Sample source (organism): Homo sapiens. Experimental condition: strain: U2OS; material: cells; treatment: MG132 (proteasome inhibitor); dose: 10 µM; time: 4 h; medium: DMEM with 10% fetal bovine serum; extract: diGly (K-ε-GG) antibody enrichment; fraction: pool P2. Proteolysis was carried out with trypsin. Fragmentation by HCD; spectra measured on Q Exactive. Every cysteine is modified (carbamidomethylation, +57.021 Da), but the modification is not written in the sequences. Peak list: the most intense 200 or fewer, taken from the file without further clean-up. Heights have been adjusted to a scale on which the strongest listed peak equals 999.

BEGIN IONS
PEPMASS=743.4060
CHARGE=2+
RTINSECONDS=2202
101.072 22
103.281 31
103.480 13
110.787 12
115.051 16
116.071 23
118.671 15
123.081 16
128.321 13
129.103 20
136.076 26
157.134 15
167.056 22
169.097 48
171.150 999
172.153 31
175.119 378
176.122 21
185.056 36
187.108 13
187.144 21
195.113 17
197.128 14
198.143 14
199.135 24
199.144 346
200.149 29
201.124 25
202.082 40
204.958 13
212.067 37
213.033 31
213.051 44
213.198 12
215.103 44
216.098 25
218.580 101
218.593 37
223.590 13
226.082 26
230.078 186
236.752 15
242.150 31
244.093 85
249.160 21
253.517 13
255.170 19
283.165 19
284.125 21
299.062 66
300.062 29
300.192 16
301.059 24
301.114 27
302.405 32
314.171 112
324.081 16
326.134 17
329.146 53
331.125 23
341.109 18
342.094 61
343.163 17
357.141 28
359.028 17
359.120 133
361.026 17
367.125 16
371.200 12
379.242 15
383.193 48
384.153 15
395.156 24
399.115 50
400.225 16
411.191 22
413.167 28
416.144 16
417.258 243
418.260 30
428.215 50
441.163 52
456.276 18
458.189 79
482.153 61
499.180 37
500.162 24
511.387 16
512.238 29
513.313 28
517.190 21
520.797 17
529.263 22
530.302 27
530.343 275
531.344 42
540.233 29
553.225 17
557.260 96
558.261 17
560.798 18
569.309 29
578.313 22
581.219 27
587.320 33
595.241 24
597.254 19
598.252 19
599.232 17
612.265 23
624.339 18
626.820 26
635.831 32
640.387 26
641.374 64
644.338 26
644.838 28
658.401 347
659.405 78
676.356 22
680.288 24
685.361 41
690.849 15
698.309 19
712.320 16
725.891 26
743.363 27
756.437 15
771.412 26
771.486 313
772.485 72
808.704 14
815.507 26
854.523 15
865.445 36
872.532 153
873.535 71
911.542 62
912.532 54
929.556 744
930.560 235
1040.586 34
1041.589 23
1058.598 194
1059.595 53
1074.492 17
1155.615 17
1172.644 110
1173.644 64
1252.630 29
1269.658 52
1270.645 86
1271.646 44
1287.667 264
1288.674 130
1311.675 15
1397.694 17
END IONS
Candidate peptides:
#1 VVDNEGTLQLK(gg)R [0.99]
Elemental formula: C62H108N20O22
Theoretical neutral mass: 1484.7947 Da
Error: +1.8 ppm
Explained intensity: 76%
Bond coverage: 10 of 11
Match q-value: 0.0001
From protein: WD repeat-containing protein 13 (WDR13, Q9H1Z4)
Taxon: Homo sapiens
Precursor neutral mass: 1484.797 Da
Fragment annotation:
| m/z | ion |
|---|---|
| 171.15 | a2 |
| 929.56 | y7 |
| 175.12 | y1 |
| 658.40 | y4 |
| 199.14 | b2 |
| 771.49 | y5 |
| 530.34 | y3 |
| 1287.67 | y10 |
| 417.26 | y2 |
| 930.56 | y7 isotope |
| 1058.60 | y8 |
| 230.08 | DN internal |
| 872.53 | y6 |
| 359.12 | DNE internal |
| 1288.67 | y10 isotope |
| 314.17 | b3 |
| 1172.64 | y9 |
| 557.26 | b5 |
| 1270.65 | y10-NH3 |
| 244.09 | NE internal |
| 458.19 | VDNE internal |
| 659.41 | y4 isotope |
| 772.49 | y5 isotope |
| 873.54 | y6 isotope |
| 1173.64 | y9 isotope |
| 641.37 | y4-NH3 |
| 911.54 | y7-H2O |
| 912.53 | y7-NH3 |
| 329.15 | VDN internal |
| 1059.60 | y8 isotope |
| 1269.66 | y10-H2O |
| 428.22 | b4 |
| 215.10 | VD internal |
| 1271.65 | y10-NH3 isotope |
| 531.34 | y3 isotope |
| 685.36 | y11-NH3++ |
| 202.08 | DN-CO internal |
| 1040.59 | y8-H2O |
| 635.83 | y10-NH3++ |
| 242.15 | LQ internal |
| 172.15 | a2 isotope |
| 418.26 | y2 isotope |
| 540.23 | b5-NH3 |
| 200.15 | b2 isotope |
| 644.84 | y10++ isotope |
| 513.31 | y3-NH3 |
| 301.11 | NEG internal |
| 226.08 | NE-H2O internal |
| 644.34 | y10++ |
| 640.39 | y4-H2O |
| 216.10 | NE-CO internal |
| 1041.59 | y8-H2O isotope |
| 529.26 | a5 |
| 578.31 | y9-NH3++ |
| 411.19 | b4-NH3 |
| 101.07 | Q immonium |
| 176.12 | y1 isotope |
| 597.25 | b6-NH3 |
| 456.28 | y7-H2O++ |
| 341.11 | DNE-H2O internal |
| 520.80 | y8-H2O++ |
| 558.26 | b5 isotope |
| 1155.62 | y9-NH3 |
| 416.14 | DNEG internal |
| 854.52 | y6-H2O |
| 187.11 | VD-CO internal |